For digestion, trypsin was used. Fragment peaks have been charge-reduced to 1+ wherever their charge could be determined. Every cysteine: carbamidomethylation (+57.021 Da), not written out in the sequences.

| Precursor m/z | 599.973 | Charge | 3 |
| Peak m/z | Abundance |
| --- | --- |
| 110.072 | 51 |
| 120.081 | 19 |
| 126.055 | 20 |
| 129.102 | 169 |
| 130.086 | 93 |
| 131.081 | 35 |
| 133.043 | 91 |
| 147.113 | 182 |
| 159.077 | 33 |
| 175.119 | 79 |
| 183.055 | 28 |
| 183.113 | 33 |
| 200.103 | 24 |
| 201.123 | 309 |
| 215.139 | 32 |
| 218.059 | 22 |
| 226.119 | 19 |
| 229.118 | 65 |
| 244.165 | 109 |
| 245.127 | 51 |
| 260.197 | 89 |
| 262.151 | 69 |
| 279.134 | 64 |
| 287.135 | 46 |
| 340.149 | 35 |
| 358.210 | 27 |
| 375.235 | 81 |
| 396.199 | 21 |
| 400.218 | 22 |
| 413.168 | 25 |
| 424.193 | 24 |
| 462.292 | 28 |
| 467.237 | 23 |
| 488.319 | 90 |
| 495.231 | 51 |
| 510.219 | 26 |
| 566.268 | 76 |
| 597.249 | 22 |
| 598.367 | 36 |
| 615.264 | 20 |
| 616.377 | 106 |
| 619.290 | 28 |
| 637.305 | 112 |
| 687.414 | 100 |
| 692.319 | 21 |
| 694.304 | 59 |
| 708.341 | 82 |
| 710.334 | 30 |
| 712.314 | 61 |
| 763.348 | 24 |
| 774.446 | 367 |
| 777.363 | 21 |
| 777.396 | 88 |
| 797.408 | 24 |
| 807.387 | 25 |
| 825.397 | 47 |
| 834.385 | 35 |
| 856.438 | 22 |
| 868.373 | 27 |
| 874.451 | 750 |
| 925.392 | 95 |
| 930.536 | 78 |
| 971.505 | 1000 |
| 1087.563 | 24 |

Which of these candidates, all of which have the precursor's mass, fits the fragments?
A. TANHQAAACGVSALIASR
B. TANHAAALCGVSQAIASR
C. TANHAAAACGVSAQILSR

Final answer: C, TANHAAAACGVSAQILSR.

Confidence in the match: confident, 99%
Fragment assignments: 110.072 imm(H); 133.043 imm(C(cam)); 175.119 y1; 245.127 y2-NH3; 262.151 y2; 287.135 b3; 358.210 y3-NH3; 375.235 y3; 396.199 a4; 400.218 internal SAQI; 424.193 b4; 467.237 a5; 488.319 y4; 495.231 b5; 566.268 b6; 598.367 y5-H2O; 616.377 y5; 619.290 b7-H2O; 637.305 b7; 687.414 y6; 708.341 b8; 774.446 y7; 868.373 b9; 925.392 b10; 930.536 y9